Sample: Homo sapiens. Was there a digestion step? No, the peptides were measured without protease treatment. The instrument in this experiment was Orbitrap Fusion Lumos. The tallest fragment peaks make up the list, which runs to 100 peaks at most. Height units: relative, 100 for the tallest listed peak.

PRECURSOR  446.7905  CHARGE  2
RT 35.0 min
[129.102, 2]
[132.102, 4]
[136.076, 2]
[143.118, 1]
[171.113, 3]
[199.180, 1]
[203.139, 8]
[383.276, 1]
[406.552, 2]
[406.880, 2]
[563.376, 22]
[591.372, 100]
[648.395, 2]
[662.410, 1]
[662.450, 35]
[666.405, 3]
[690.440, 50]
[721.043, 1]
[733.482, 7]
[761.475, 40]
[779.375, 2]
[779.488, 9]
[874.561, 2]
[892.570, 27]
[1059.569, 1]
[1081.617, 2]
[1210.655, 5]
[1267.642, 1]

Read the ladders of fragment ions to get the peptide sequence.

The precursor has m/z 446.7905 and charge 2+, which gives a neutral mass of 891.566 Da.

y series from the C-terminal end, starting value H2O + H+ (19.018):
y1 132.102: +113.084 = L/I
y2 203.139: +71.037 = A
y? 666.405: +463.266 = a gap (residues unknown)
y? 779.488: +113.083 = L/I
Delta mass, final y ion to intact peptide (MH+): 113.09 = L/I

From the N-terminus, the b series, with one proton (1.007) as its origin:
b? 383.276: +382.269 = a gap (residues unknown)
b? 591.372: +208.096 = possibly A + H
b? 690.440: +99.068 = V
b? 761.475: +71.035 = A
Taking water and the last b ion from MH+ leaves 113.09 = L/I

From b 383.276, y 666.405 and the neutral mass: 156.10 = R

These steps get as far as LLR(208.096 Da)VAL, leaving the gaps open. I and L are not distinguished.

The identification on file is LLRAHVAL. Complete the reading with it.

208.096 = AH (calculated 208.096)
Whole peptide: calculated 891.565 Da, measured 891.566.

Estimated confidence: 99%
Ions assigned:
132.102 y(1)
143.118 internal VA-CO
171.113 internal VA
199.180 a(2)
203.139 y(2)
383.276 b(3)
563.376 a(5)
591.372 b(5)
662.450 a(6)
666.405 y(6)
690.440 b(6)
733.482 a(7)
761.475 b(7)
779.488 y(7)
892.570 p